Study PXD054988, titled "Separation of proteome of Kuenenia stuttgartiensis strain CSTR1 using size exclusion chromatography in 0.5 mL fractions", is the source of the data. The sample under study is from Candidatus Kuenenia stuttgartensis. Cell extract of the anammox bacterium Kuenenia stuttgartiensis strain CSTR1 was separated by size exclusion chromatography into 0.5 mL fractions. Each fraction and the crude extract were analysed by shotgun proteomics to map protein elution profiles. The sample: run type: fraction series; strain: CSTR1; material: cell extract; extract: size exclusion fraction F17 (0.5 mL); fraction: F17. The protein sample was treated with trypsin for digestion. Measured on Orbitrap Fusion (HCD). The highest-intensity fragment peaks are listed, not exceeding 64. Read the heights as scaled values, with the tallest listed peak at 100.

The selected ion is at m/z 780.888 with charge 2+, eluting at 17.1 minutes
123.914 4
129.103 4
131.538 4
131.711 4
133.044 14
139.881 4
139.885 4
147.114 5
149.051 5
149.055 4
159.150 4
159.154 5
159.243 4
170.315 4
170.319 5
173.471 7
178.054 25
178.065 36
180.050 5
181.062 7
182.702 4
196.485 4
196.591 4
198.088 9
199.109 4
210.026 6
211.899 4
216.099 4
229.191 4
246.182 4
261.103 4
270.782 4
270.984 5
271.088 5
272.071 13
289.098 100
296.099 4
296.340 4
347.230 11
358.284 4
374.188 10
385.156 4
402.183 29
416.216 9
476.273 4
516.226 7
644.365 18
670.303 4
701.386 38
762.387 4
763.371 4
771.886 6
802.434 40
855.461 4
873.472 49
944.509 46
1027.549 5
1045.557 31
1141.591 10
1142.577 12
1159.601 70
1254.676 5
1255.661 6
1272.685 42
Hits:
* C(+57.02)QINTAATGPAETVK (confidence 99%)
PTMs: carbamidomethylation on C1
Calculated mass: 1559.7614 Da
Share of listed intensity explained: 76%
Bonds covered: 12 of 14
Source protein: Putative superoxide reductase (KsCSTR_48350, Q1PVQ5)
Residues whose order the peaks leave open: C1-Q2, P10-A11
Peaks accounted for: 129.103 = y1-H2O+, 133.044 = a1+, 147.114 = y1+, 198.088 = internal NT-H2O, 216.099 = internal NT, 246.182 = y2+, 261.103 = a2+, 271.088 = b2-H2O+, 272.071 = b2-NH3+, 289.098 = b2+, 347.230 = y3+, 374.188 = a3+, 385.156 = b3-NH3+, 402.183 = b3+, 476.273 = y4+, 516.226 = b4+, 644.365 = y6+, 670.303 = b6-H2O+, 701.386 = y7+, 771.886 = precursor-H2O++, 802.434 = y8+, 855.461 = y9-H2O+, 873.472 = y9+, 944.509 = y10+, 1027.549 = y11-H2O+, 1045.557 = y11+, 1141.591 = y12-H2O+, 1142.577 = y12-NH3+, 1159.601 = y12+, 1254.676 = y13-H2O+, 1255.661 = y13-NH3+, 1272.685 = y13+